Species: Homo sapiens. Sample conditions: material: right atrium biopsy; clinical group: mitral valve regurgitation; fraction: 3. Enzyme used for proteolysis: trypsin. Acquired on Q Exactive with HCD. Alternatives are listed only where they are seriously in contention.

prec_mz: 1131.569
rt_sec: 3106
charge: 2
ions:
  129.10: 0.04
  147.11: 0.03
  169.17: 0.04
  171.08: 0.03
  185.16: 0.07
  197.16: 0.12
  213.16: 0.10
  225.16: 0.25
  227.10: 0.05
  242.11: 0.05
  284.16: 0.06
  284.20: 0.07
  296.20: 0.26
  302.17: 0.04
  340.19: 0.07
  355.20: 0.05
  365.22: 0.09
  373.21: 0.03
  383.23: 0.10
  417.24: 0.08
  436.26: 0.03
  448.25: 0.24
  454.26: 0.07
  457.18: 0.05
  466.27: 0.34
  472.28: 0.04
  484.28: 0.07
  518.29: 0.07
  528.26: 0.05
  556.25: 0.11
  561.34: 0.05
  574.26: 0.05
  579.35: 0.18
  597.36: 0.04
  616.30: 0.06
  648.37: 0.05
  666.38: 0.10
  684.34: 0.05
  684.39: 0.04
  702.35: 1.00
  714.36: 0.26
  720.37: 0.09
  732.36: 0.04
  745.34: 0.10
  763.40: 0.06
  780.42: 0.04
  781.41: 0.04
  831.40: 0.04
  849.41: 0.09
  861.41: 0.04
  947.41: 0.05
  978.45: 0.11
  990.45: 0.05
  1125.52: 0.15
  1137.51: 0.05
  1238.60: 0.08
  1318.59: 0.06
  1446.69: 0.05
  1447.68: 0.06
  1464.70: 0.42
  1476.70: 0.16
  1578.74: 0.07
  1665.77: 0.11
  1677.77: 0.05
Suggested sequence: IVASTLSNPELFEEWT[Formyl]GNVK, 40%
What each peak is: 129.10: y(1)-H2O | 147.11: y(1) | 185.16: a(2) | 213.16: b(2) | 284.20: b(3) | 417.24: y(4) | 454.26: b(5)-H2O | 472.28: b(5) | 714.36: y(6)-H2O | 732.36: y(6) | 861.41: y(7) | 990.45: y(8) | 1476.70: y(12) | 1677.77: y(14)